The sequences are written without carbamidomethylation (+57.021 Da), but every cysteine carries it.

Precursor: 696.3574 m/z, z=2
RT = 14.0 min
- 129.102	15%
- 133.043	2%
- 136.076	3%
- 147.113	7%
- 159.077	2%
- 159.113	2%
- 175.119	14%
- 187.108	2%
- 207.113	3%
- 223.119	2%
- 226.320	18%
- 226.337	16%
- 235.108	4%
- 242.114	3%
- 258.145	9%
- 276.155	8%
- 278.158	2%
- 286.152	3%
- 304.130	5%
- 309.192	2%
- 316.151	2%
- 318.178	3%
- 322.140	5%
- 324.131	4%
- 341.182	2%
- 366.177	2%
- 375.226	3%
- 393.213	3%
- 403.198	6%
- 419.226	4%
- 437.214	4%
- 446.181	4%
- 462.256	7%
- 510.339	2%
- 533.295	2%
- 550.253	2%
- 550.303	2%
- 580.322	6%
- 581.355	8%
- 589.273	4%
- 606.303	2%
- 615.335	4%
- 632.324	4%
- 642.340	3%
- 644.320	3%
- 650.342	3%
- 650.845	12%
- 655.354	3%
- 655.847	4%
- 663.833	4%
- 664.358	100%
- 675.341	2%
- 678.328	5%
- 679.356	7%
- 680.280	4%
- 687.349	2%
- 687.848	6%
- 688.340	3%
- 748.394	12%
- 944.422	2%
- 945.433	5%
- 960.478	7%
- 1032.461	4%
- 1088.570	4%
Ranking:
#1 M[Oxidation]RKPDGSTVTQR (prob. 0.90)
Theoretical neutral mass: 1390.6987 Da; Precursor error: +1.1 ppm; Backbone bonds with an ion: 4 of 11; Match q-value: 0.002; Measured neutral mass: 1390.700 Da; Order not fixed by the main ion series: M1-R2, P4-D5, G6-Q11
Fragment matches: y1 +R 175.119; y7 748.394; y9 +PD 960.478; y10 +K 1088.570; b5 644.320; y2-17 286.152; b5-64 580.322; precursor-64^2+ 664.358; precursor-18^2+ 687.349; precursor-17^2+ 687.848

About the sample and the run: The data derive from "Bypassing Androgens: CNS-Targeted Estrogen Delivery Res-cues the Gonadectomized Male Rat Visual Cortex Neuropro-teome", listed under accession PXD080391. This sample is of Rattus norvegicus origin. Sample conditions: strain: Brown Norway; material: visual cortex. Peptides were generated by digestion with trypsin. Recorded on Orbitrap Exploris 480.